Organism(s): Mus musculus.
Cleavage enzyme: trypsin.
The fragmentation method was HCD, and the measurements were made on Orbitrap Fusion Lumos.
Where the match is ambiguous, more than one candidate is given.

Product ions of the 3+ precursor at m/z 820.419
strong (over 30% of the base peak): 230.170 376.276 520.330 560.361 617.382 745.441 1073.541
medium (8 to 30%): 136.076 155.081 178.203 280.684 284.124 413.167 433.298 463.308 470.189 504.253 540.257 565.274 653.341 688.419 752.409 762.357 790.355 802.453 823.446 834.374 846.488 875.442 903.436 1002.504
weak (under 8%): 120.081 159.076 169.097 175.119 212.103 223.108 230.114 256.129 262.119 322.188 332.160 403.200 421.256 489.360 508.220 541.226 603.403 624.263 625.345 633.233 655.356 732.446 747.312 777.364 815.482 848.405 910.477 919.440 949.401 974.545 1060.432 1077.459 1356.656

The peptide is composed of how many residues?
23 residues in total.

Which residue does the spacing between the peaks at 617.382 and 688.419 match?
Here the gap is 71.037, a match for alanine (A) with its residue mass of 71.037.

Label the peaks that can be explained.
376.28 is y1, 463.31 is y2, 560.36 is y3, 280.68 is y3++, 617.38 is y4, 688.42 is y5, 745.44 is y6, 846.49 is y7, 974.55 is y9, 790.36 is b7, 903.44 is b8, 1002.50 is b9, 1073.54 is b10, 1356.66 is b13, 223.11 is a2, 762.36 is a7, 875.44 is a8, 155.08 is internal PG, 159.08 is internal TG, 169.10 is internal PA, 212.10 is internal GAT-H2O, 230.11 is internal GAT, 256.13 is internal SPA, 284.12 is internal PGE, 322.19 is internal AHL, 332.16 is internal PAY, 403.20 is internal PAYA, 413.17 is internal PGEE, 421.26 is internal AHLV, 470.19 is internal PGEEG, 540.26 is internal PAYAH, 541.23 is internal PGEEGA, 653.34 is internal PAYAHL, 136.08 is immonium Y, 230.17 is tag ion

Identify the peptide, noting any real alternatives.
YSPAYAHLVAPGEEGATGAGPSK[+229.1629] (confidence 99%)